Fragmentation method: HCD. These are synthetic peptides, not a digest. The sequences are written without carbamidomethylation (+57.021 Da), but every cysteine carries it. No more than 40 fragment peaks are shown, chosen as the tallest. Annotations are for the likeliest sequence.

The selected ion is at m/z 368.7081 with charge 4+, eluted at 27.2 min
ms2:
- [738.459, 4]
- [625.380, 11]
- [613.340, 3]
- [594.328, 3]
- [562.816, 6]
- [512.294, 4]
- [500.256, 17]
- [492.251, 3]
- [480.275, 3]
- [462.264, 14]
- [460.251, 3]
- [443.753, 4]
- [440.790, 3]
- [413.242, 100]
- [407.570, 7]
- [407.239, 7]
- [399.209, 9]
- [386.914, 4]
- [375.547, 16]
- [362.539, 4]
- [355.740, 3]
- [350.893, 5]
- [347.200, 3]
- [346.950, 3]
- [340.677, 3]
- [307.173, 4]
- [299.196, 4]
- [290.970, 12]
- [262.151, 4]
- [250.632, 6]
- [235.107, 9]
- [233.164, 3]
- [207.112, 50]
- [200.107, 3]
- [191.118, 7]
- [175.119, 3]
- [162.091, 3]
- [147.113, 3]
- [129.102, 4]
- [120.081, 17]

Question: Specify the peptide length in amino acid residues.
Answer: Its length is 13 residues.

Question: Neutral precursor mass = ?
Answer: 1470.803 Da, obtained as 4 × (m/z − 1.00728).

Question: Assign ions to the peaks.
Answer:
120.081: imm. F
175.119: y(1)
200.107: y(3) 2+
207.112: a(2)
235.107: b(2)
250.632: y(4) 2+
262.151: y(2)
307.173: y(5) 2+
346.950: y(12) 4+
347.200: y(12) 4+ 13C
375.547: y(10) 3+
399.209: y(3)
413.242: y(11) 3+
462.264: y(12) 3+
500.256: y(4)
562.816: y(10) 2+
613.340: y(5)

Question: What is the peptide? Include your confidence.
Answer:
1) SFLQRGGLITHSR, high, 99%